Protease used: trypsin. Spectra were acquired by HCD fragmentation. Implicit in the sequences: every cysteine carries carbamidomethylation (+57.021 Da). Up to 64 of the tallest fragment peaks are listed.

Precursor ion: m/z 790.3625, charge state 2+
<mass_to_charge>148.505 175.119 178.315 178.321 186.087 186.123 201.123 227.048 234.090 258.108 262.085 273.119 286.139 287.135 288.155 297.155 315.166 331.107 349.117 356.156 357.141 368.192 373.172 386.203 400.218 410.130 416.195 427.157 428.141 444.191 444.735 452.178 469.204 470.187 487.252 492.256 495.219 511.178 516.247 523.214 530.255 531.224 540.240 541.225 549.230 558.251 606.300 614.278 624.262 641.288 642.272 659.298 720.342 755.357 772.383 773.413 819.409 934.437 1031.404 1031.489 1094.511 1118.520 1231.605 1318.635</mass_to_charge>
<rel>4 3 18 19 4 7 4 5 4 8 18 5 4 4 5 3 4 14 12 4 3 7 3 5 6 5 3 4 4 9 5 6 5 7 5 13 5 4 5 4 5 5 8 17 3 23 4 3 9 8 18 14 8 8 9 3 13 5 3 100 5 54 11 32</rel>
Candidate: TCSLSPDVNNPGYR
Assignment confidence: likely
Not ruled out: TCSISPDVNNPGYR (long shot)
Leucine and isoleucine cannot be told apart here.
Precursor neutral mass: 1578.710 Da
Peak assignments (top candidate):
175.12  y1
201.12  internal SL
234.09  a2
262.09  b2
288.16  internal SLS
331.11  b3-H2O
349.12  b3
444.19  b4-H2O
492.26  y4
516.25  y9++
531.22  b5-H2O
540.24  internal PDVNN
549.23  b5
606.30  y5
720.34  y6
819.41  y7
934.44  y8
1031.49  y9
1118.52  y10
1231.61  y11
1318.64  y12